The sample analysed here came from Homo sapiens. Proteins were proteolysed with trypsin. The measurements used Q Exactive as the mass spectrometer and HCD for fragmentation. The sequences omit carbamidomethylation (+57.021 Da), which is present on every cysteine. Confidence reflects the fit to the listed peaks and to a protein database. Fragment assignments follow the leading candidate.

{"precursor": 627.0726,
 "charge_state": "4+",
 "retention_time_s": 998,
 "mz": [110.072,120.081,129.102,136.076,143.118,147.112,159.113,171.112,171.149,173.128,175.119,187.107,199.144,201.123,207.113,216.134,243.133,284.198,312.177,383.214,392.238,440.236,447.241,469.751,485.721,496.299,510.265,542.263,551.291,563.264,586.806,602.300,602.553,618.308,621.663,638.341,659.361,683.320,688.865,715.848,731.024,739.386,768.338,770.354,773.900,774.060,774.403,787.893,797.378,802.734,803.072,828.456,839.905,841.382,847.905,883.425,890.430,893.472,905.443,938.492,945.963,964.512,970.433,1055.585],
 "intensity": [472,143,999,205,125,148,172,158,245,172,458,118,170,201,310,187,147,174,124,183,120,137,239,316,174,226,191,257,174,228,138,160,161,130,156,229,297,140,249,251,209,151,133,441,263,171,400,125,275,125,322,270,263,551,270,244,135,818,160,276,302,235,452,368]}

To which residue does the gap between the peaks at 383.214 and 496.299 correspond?
Delta = 113.085; match: leucine or isoleucine (L/I) (residue mass 113.084).

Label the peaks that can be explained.
110.072	imm(H)
136.076	imm(Y)
159.113	a_2+
175.119	y_1+
187.107	b_2+
312.177	y_2+
383.214	y_3+
447.241	y_7++
496.299	y_4+
551.291	y_9++
586.806	y_10++
602.300	y_21++++
602.553	y_21++++ M+1
659.361	y_5+
715.848	y_12++
731.024	y_19+++
797.378	y_13++
802.734	y_21+++
803.072	y_21+++ M+1
847.905	y_14++
893.472	y_7+
945.963	y_16++
964.512	y_8+

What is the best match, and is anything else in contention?
VSKGDKPVTYEEAHAPHYIAHR
Confidence in the match: 0.99
Lower-ranked matches: -